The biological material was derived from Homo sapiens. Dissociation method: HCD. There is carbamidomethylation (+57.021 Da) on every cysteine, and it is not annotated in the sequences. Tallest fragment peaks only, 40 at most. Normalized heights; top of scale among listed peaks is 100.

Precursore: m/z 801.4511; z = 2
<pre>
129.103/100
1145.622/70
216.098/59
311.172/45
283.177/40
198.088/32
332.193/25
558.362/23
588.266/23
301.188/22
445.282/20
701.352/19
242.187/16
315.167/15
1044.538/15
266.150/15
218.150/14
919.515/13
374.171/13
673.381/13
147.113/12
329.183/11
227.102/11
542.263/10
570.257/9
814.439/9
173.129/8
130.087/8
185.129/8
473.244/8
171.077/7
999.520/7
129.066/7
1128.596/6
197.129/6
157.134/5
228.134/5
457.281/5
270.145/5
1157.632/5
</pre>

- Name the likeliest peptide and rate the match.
  GASLKPEFVDIINAK
Probability: 0.99

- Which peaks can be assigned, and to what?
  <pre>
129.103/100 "y1-18"
1145.622/70 "y10"
216.098/59 "b3"
311.172/45 "b4-18"
283.177/40 "n/a"
198.088/32 "b3-18"
332.193/25 "y3"
558.362/23 "y5"
588.266/23 "int PEFVD"
301.188/22 "a4"
445.282/20 "y4"
701.352/19 "int PEFVDI"
242.187/16 "int LK"
315.167/15 "y3-17"
1044.538/15 "b10"
266.150/15 "n/a"
218.150/14 "y2"
919.515/13 "n/a"
374.171/13 "int PEF"
673.381/13 "n/a"
147.113/12 "y1"
329.183/11 "b4"
227.102/11 "int PE"
542.263/10 "n/a"
570.257/9 "n/a"
814.439/9 "n/a"
173.129/8 "n/a"
130.087/8 "y1-17"
185.129/8 "n/a"
473.244/8 "int PEFV"
171.077/7 "n/a"
999.520/7 "n/a"
129.066/7 "b2"
1128.596/6 "y10-17"
197.129/6 "n/a"
157.134/5 "n/a"
228.134/5 "int IN"
457.281/5 "b5"
270.145/5 "n/a"
1157.632/5 "b11"
</pre>

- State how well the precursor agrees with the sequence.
  A theoretical m/z of 801.4485 puts the error at +3.2 ppm.

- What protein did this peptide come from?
  Triosephosphate isomerase (TPI1, P60174), residues 234 to 248.